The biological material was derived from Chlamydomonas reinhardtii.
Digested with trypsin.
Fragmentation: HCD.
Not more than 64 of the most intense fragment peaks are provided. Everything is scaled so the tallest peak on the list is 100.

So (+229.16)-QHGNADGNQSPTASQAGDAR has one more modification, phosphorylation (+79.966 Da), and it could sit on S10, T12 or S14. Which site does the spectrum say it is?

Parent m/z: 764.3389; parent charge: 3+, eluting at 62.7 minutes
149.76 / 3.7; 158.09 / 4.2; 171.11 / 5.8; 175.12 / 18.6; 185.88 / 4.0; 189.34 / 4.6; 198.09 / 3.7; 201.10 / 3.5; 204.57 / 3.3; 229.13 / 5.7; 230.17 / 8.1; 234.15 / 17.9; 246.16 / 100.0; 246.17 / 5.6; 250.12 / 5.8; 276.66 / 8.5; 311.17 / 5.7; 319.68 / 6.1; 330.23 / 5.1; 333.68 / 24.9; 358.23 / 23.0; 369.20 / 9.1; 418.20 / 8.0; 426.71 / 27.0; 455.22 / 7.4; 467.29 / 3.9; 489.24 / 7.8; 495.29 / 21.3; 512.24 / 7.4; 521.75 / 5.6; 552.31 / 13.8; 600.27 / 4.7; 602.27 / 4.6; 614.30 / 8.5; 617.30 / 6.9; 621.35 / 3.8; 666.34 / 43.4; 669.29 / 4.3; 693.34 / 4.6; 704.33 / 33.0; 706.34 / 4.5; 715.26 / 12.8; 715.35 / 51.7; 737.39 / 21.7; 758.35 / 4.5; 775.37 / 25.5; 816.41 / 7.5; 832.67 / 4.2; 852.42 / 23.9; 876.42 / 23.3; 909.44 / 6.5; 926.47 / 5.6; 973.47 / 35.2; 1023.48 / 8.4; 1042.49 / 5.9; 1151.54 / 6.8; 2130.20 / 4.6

(+229.16)-QHGNADGNQS(+79.97)PTASQAGDAR, with S10 as the site. For y9+ at 876.42 and y10+ at 973.47, S10 gives a match and placement on T12 gives none. y7+ at 704.33, y8+ at 775.37 and y10+ at 973.47: consistent with S10, not with S14.

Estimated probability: 99%
Marked peaks:
175.12 y1+
246.16 y2+
418.20 y4+
489.24 y5+
617.30 y6+
704.33 y7+
775.37 y8+
876.42 y9+
973.47 y10+
358.23 b1+
495.29 b2+
552.31 b3+
276.66 b3++
666.34 b4+
333.68 b4++
737.39 b5+
369.20 b5++
852.42 b6+
426.71 b6++
909.44 b7+
455.22 b7++
1023.48 b8+
512.24 b8++
1151.54 b9+
158.09 y1-NH3+
229.13 y2-NH3+
600.27 y6-NH3+
1042.49 y11-H3PO4+
521.75 y11-H3PO4++
330.23 a1+
467.29 a2+
230.17 whole tag